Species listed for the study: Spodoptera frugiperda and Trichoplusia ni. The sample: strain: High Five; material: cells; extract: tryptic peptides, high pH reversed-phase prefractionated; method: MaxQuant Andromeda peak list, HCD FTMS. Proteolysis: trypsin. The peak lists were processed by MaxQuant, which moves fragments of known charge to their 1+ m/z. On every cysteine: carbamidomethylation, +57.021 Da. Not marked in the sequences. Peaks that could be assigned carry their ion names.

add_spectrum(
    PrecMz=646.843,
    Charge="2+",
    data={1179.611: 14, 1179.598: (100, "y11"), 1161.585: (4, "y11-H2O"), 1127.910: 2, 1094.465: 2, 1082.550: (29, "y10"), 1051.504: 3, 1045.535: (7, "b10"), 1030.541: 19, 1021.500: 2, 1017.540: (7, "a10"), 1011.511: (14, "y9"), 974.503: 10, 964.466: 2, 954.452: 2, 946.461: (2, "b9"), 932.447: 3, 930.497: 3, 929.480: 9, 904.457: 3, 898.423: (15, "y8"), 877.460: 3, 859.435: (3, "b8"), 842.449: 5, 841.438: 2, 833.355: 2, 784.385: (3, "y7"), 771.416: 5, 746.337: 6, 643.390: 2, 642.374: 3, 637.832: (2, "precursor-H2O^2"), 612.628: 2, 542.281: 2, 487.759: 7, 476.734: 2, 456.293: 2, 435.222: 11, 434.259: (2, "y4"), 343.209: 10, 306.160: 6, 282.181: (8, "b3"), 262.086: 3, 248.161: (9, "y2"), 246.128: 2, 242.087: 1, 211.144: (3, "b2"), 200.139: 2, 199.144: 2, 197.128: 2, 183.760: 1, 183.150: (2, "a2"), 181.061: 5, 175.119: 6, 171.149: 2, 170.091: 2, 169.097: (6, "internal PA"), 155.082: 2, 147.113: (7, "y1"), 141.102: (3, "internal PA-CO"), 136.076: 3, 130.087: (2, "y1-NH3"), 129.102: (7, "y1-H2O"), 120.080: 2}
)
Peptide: IPAINVNDSVTK, carrying a sodium ion in place of a proton (+21.982 Da) at an undetermined site
Est. probability: 0.90
Protein match: Adenosylhomocysteinase (LOC113493478, A0A7E5VG48) | Organism: Trichoplusia ni